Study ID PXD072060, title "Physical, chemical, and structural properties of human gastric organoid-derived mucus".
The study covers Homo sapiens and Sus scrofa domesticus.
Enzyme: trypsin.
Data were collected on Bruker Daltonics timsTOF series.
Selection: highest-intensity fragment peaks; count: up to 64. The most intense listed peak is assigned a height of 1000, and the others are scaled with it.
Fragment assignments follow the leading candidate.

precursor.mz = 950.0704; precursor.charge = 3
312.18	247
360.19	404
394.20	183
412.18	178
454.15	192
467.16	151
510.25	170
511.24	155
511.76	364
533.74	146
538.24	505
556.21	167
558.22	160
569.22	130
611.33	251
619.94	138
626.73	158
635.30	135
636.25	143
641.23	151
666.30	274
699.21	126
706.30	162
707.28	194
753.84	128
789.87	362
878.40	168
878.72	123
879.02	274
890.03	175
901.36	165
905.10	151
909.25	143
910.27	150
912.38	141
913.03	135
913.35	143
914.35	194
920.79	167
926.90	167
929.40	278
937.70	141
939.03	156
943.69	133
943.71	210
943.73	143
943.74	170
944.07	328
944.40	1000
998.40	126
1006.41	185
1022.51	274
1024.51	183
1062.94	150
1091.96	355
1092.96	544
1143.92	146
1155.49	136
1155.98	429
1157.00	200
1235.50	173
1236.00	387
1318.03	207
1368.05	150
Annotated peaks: precursor-NH3 3+ = 944.40; b4 = 538.24; y21 2+ = 1155.98; b3-H2O = 360.19; y22 2+ = 1236.00; y9 2+ = 511.76; y20 2+ = 1091.96; precursor-H2O 3+ = 944.07; b5 = 666.30; y9 = 1022.51; y5 = 611.33; y2 = 312.18; a4 = 510.25; b6-NH3 = 706.30; y24 2+ = 1368.05; y13 2+ = 753.84; b8 = 998.40
Call: LTYC[+57.0215]QGN[+0.9840]C[+57.0215]GDTASM[+15.9949]YSPEANAVEHR 0.45 or LTYC[+57.0215]QGNC[+57.0215]GDTASM[+15.9949]YSPEANAVEHR picked at isotope +1 0.45
Protein: Gastric mucin (MUC5AC, O97867)
Location: 887-911
Taxon: Sus scrofa
Measured neutral mass: 2847.189 Da